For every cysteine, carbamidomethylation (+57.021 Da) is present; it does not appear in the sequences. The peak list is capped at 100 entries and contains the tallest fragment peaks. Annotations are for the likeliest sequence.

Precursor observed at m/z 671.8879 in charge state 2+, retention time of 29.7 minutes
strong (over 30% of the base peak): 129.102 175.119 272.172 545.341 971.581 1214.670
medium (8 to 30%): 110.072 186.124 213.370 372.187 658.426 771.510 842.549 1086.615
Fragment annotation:
* 175.119 = y1
* 1214.670 = y11
* 971.581 = y8
* 545.341 = y4
* 842.549 = y7
* 1086.615 = y9
* 372.187 = b4
* 658.426 = y5
* 771.510 = y6
* 186.124 = b2
Suggested sequence: KGADEAILKLER, probability 99%
Theoretical neutral mass: 1341.7616 Da; Intensity explained: 66%; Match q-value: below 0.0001; From protein: DNA-directed RNA polymerase subunit beta' (rpoC, A0AAJ5VCT3); Location: 210-221

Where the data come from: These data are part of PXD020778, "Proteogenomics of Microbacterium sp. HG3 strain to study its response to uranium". The biological material was derived from Microbacterium sp. Experimental condition: strain: HG3. Digestion: trypsin. Data were collected on Q Exactive HF.